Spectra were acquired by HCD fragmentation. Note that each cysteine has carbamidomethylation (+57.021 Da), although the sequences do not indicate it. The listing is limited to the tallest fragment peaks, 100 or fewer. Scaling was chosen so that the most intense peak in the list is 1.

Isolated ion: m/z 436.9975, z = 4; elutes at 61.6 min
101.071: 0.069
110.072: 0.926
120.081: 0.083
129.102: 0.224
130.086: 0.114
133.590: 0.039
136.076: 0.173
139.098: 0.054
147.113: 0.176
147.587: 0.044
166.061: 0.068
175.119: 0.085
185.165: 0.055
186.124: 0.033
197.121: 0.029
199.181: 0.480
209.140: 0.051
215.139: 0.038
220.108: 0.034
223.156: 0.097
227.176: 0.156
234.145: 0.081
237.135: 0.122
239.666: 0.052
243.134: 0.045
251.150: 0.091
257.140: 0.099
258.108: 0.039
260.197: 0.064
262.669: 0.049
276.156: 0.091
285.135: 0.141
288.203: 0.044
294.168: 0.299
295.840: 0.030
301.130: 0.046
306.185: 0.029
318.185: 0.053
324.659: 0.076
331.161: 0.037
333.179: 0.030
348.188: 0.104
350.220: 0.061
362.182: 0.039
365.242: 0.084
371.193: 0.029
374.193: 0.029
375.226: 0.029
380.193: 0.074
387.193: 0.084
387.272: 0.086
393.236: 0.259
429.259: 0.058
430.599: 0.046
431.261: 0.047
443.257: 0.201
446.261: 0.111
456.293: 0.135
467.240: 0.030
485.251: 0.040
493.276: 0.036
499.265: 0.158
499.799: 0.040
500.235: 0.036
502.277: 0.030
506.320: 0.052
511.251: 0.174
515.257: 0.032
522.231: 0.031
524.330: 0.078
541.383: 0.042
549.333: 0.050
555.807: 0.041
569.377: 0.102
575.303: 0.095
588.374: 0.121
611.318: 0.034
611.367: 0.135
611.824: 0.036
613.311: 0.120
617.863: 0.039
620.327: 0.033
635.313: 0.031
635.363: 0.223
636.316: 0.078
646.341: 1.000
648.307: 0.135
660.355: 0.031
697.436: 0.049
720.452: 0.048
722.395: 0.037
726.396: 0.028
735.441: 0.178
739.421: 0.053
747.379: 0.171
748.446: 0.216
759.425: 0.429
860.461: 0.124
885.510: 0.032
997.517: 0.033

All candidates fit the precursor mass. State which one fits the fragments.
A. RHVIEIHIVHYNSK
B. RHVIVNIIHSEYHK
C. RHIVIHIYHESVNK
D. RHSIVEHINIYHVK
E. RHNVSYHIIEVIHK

Candidate A: RHVIEIHIVHYNSK.

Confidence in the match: almost certain
Peak identities:
- 147.113: y_1+
- 234.145: y_2+
- 348.188: y_3+
- 511.251: y_4+
- 648.307: y_5+
- 324.659: y_5++
- 747.379: y_6+
- 374.193: y_6++
- 860.461: y_7+
- 997.517: y_8+
- 499.265: y_8++
- 333.179: y_8+++
- 555.807: y_9++
- 620.327: y_10++
- 294.168: b_2+
- 147.587: b_2++
- 393.236: b_3+
- 197.121: b_3++
- 506.320: b_4+
- 635.363: b_5+
- 318.185: b_5++
- 748.446: b_6+
- 885.510: b_7+
- 443.257: b_7++
- 295.840: b_7+++
- 499.799: b_8++
- 549.333: b_9++
- 617.863: b_10++
- 129.102: y_1-H2O+
- 130.086: y_1-NH3+
- 331.161: y_3-NH3+
- 611.318: y_10-H2O++
- 276.156: b_2-H2O+
- 375.226: b_3-H2O+
- 365.242: a_3+
- 720.452: a_6+
- 209.140: internal-HV-CO
- 215.139: internal-IE-CO
- 223.156: internal-IH-CO
- 237.135: internal-HV
- 243.134: internal-IE
- 251.150: internal-IH
- 301.130: internal-HY
- 350.220: internal-HVI
- 362.182: internal-EIH-H2O
- 380.193: internal-EIH
- 493.276: internal-IEIH
- 110.072: imm H
- 136.076: imm Y
- 611.824: y_10-H2O++ 13C